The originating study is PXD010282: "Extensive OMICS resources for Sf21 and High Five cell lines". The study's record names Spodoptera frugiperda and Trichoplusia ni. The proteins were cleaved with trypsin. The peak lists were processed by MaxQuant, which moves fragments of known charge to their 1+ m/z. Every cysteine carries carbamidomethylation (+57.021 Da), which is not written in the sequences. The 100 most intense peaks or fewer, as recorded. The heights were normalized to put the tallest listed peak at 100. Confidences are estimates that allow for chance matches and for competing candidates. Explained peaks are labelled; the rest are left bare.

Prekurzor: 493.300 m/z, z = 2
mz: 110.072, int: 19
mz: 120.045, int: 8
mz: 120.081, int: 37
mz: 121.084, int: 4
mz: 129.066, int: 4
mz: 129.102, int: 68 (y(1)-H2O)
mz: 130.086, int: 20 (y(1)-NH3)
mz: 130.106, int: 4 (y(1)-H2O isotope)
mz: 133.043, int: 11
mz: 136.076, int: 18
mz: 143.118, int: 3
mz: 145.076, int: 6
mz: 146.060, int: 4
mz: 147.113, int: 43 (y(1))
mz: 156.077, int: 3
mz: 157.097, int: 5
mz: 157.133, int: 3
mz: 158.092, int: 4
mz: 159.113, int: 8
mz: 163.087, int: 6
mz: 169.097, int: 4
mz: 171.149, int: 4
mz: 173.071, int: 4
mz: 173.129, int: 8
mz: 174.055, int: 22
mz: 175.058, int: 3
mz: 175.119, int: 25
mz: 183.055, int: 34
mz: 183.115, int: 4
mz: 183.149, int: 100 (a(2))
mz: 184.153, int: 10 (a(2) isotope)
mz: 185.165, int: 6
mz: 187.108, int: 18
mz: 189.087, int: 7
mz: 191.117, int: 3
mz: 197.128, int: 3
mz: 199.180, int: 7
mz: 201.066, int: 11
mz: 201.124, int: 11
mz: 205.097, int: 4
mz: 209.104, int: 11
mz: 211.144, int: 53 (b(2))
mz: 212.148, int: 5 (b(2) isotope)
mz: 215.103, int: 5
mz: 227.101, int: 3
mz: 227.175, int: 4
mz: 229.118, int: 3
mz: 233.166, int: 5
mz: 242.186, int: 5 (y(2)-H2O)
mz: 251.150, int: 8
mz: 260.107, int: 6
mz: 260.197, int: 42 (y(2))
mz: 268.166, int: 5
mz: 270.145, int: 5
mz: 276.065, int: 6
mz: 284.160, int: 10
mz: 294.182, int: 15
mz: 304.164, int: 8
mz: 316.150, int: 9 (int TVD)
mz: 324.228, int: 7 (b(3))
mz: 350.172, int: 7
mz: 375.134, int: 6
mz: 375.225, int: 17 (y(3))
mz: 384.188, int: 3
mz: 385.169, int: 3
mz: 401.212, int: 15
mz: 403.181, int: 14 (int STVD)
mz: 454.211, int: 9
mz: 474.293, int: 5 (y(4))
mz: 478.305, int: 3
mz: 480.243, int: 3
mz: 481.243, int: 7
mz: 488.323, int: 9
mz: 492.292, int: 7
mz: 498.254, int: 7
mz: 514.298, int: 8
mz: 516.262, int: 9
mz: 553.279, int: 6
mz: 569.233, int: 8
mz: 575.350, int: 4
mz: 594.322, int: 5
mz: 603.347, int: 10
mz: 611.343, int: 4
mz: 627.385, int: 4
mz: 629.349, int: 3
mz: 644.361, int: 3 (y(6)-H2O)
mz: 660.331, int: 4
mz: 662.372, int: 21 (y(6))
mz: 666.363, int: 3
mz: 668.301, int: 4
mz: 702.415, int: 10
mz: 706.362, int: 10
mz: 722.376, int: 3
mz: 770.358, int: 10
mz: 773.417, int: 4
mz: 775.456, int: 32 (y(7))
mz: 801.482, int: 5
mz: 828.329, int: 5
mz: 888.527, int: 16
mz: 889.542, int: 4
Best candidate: PLLSTVDLK
Confidence: near certain, 99%
Theoretical neutral mass: 984.5855 Da
Explained intensity: 42%
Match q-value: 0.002
Protein: Uncharacterized protein LOC118276642 (LOC118276642, A0A9R0DYB3)
Species: Spodoptera frugiperda
Precursor neutral mass: 984.585 Da
Order taken from the database: P1-L2, S4-T5